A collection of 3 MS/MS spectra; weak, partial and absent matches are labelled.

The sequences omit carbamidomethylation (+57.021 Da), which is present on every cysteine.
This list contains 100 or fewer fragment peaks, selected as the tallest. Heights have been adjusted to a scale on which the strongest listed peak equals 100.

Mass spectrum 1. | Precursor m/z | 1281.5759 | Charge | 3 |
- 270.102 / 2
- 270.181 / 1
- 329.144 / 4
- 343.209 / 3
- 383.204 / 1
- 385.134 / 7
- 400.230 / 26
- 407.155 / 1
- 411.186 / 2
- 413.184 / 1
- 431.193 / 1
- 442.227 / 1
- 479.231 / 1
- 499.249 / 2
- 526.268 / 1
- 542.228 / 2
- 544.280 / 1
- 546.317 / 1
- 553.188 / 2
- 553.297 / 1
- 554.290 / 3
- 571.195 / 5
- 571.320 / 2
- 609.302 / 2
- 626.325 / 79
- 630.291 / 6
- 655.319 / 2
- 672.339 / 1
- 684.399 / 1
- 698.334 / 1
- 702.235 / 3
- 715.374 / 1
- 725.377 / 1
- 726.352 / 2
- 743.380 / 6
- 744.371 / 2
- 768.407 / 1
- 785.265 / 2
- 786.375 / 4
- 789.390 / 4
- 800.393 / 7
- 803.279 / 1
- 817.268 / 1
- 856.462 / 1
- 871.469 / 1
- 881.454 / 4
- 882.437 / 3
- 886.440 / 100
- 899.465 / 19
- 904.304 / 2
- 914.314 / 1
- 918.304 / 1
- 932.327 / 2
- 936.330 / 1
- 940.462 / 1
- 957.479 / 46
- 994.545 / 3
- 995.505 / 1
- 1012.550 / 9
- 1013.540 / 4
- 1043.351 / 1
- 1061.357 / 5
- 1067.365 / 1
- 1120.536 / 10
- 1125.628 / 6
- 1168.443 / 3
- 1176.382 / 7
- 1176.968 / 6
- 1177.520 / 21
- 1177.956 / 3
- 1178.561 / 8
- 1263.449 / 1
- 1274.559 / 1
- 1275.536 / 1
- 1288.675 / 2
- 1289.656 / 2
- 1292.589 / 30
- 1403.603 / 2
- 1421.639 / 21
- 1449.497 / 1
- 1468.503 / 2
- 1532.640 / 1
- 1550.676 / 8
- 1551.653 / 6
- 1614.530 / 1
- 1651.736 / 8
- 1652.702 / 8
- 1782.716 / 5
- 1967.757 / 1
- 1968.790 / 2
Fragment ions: {"270.181": "int IGV", "329.144": "b(3)", "343.209": "y(3)", "383.204": "y(4)-NH3", "385.134": "int DPGD", "400.230": "y(4)", "407.155": "int N(deam)GYA", "431.193": "int ELGM", "442.227": "b(4)", "499.249": "b(5)", "571.195": "int PGDDGE", "609.302": "y(6)-NH3", "626.325": "y(6)", "630.291": "b(6)", "725.377": "b(7)-H2O", "726.352": "b(7)-NH3", "743.380": "b(7)", "789.390": "y(7)", "800.393": "b(8)", "871.469": "a(9)", "881.454": "b(9)-H2O", "882.437": "b(9)-NH3", "886.440": "y(8)", "899.465": "b(9)", "940.462": "y(9)-NH3", "957.479": "y(9)", "994.545": "b(10)-H2O", "995.505": "b(10)-NH3", "1012.550": "b(10)", "1120.536": "y(10)", "1125.628": "b(11)", "1176.968": "y(22)++", "1274.559": "y(12)-H2O", "1288.675": "b(12)", "1292.589": "y(12)", "1403.603": "y(13)-H2O", "1421.639": "y(13)", "1532.640": "y(14)-H2O", "1550.676": "y(14)", "1651.736": "y(15)", "1968.790": "y(18)"}
Ranked matches:
- AQELGMIGVILYSDPGDDGEMTEEN(deam)GYAPYPEGPAR (confidence 0.75)
- something unlisted (confidence 0.25)

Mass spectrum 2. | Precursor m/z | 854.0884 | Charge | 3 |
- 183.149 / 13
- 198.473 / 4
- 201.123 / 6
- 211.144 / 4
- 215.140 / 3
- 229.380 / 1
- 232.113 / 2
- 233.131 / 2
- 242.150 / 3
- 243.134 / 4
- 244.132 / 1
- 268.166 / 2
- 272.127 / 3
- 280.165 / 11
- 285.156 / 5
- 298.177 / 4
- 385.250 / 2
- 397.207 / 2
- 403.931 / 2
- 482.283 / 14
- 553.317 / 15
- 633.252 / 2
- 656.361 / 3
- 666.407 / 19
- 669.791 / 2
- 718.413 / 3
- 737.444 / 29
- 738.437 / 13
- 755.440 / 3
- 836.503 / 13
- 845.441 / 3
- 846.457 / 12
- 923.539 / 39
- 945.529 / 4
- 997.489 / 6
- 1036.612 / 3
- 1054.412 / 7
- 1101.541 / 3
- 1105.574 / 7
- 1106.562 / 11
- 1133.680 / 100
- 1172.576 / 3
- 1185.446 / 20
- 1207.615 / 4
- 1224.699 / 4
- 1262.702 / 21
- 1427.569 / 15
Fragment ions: {"183.149": "int PL-CO", "201.123": "int LS", "211.144": "int PL", "215.140": "int LE-CO", "233.131": "y(4)-NH3++", "242.150": "int LAG", "243.134": "int LE", "280.165": "int PLS-H2O", "285.156": "b(3)", "298.177": "int PLS", "482.283": "y(4)", "553.317": "y(5)", "666.407": "y(6)", "737.444": "y(7)", "836.503": "y(8)", "923.539": "y(9)", "1036.612": "y(10)", "1054.412": "b(10)", "1133.680": "y(11)", "1185.446": "b(11)", "1262.702": "y(12)", "1427.569": "b(13)"}
Ranked matches:
- IGNM(ox)SYEN(deam)GAMLEPLSVALAGLHR (confidence 0.80)
- IGNMSYEN(deam)GAM(ox)LEPLSVALAGLHR (confidence 0.05)

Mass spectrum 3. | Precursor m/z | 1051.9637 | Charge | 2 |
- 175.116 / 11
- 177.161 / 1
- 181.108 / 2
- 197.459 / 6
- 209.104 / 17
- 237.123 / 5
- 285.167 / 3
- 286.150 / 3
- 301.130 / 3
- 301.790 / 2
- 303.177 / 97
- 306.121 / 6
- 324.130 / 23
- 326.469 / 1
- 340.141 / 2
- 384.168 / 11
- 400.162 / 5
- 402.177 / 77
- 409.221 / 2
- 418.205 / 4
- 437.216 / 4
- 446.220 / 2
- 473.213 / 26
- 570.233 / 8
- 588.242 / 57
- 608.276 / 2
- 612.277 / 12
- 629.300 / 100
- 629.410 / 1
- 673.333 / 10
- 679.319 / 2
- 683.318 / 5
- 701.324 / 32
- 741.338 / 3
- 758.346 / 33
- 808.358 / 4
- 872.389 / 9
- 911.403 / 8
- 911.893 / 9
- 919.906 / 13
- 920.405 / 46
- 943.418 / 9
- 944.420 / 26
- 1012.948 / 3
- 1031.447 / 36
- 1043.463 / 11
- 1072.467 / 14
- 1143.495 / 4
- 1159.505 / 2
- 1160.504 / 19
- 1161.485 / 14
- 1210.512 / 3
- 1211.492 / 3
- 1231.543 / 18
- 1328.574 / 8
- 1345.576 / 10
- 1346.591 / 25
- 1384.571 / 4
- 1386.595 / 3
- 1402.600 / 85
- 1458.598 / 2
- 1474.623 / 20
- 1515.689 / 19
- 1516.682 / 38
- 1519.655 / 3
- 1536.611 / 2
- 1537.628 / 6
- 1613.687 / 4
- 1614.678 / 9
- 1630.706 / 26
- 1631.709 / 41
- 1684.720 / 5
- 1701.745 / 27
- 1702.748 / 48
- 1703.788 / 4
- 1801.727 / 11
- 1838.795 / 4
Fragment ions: {"175.116": "y(1)", "181.108": "int HA-CO", "209.104": "int HA", "237.123": "a(2)", "285.167": "y(2)-H2O", "286.150": "y(2)-NH3", "301.130": "int YH", "303.177": "y(2)", "324.130": "int HAD", "384.168": "b(3)-H2O", "402.177": "b(3)", "418.205": "y(3)", "437.216": "int HADI", "473.213": "b(4)", "570.233": "b(5)-H2O", "588.242": "b(5)", "612.277": "y(5)-NH3", "629.300": "y(5)", "673.333": "a(6)", "683.318": "b(6)-H2O", "701.324": "b(6)", "758.346": "b(7)", "872.389": "b(8)", "911.403": "y(16)-NH3++", "919.906": "y(16)++", "943.418": "b(9)", "944.420": "y(7)", "1031.447": "y(8)", "1072.467": "b(10)", "1159.505": "b(11)", "1160.504": "y(9)", "1231.543": "y(10)", "1345.576": "b(12)", "1402.600": "y(12)", "1474.623": "b(13)", "1515.689": "y(13)", "1613.687": "y(14)-NH3", "1630.706": "y(14)", "1631.709": "y(14) isotope", "1684.720": "y(15)-NH3", "1701.745": "y(15)", "1702.748": "y(15) isotope", "1838.795": "y(16)"}
Ranked matches:
- TYHADIGNAESWEPNDQR (confidence 0.75)
- something unlisted (confidence 0.25)

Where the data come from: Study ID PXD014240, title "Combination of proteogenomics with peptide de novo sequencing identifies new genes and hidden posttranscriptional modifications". Sample from Sordaria macrospora. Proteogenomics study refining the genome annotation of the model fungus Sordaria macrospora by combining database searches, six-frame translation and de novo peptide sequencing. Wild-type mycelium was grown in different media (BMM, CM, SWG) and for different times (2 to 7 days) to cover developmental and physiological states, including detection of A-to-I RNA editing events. The sample: strain: R19027 (wild type); genotype: wild type; genome: PRJNA391581; material: mycelium; time: 7 days; medium: BMM liquid medium; method: trypsin digestion, pH 8. The protease here was trypsin.